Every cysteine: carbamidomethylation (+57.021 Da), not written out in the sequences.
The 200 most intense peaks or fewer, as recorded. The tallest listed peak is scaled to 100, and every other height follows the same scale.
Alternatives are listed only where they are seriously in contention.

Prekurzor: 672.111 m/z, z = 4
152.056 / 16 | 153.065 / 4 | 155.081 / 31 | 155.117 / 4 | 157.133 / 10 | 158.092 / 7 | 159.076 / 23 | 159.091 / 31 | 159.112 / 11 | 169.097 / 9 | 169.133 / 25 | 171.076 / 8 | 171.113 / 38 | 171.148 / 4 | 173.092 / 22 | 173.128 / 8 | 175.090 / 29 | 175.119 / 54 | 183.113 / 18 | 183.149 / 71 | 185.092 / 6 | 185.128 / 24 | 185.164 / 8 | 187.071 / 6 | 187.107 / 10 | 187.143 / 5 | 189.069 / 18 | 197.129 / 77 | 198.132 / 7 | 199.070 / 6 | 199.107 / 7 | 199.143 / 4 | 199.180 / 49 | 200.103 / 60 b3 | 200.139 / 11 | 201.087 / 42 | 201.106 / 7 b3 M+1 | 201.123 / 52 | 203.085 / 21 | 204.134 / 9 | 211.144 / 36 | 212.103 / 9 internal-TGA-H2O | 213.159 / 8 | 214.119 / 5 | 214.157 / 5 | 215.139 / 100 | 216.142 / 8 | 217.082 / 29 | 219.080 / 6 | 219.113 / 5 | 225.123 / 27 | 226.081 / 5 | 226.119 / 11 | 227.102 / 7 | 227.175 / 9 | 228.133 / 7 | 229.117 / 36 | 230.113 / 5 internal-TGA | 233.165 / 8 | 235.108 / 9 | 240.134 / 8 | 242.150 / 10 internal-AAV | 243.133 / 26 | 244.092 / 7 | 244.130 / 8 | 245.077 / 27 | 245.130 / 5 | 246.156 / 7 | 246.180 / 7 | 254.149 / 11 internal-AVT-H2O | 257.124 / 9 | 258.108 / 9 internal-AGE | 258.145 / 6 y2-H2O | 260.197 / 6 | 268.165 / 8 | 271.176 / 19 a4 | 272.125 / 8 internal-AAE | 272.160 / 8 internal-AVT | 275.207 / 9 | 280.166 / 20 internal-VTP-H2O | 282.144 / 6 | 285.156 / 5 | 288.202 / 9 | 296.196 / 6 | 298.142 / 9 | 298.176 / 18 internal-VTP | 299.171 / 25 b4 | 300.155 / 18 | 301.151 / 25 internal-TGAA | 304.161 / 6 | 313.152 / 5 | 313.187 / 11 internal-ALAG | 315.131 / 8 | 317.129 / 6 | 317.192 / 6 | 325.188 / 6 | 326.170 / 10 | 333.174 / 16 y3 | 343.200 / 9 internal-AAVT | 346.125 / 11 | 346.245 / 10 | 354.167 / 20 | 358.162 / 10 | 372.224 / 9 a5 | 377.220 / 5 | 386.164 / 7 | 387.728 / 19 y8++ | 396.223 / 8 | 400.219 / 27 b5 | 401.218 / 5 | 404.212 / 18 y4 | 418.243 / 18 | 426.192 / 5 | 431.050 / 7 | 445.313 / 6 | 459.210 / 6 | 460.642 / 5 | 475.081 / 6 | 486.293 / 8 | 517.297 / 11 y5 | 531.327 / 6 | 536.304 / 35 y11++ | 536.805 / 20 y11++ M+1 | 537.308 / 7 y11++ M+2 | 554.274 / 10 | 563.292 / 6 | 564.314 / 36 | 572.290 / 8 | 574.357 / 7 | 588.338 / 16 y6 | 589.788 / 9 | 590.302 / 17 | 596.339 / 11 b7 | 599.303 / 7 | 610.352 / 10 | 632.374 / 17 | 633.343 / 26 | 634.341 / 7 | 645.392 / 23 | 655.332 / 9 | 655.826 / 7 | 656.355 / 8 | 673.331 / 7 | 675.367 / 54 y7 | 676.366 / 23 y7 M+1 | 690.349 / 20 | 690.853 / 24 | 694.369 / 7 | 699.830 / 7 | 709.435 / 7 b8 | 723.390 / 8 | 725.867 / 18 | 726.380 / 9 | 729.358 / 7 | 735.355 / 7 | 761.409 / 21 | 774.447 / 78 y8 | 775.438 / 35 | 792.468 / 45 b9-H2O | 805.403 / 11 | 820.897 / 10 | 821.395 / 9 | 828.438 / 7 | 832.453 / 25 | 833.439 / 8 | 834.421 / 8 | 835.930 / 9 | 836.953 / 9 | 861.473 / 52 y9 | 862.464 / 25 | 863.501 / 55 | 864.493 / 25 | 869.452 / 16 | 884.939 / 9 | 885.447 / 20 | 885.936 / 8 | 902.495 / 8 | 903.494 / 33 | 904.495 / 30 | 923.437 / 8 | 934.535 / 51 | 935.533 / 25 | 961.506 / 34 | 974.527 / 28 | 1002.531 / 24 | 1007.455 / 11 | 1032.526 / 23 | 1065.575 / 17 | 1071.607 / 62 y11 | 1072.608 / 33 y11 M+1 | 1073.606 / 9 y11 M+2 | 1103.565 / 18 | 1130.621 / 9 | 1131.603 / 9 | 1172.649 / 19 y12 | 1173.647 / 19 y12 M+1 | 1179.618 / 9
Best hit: GAAVTPVLTGAAEEFVTPLSVSALAGEK
How sure: good
Bonds covered: 14 of 27
Species: Ruegeria pomeroyi
Residues whose order the peaks leave open: G1-A3, P6-V7, T9-V16, P18-L19, G26-K28

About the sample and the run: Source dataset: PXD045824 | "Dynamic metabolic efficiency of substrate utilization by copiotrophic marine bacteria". Species in the dataset: Alteromonas macleodii and Ruegeria pomeroyi DSS-3. Experimental condition: strain: DSS-3; material: cells; medium: glucose + acetate. Cleaved with trypsin. Acquisition instrument: Orbitrap Fusion.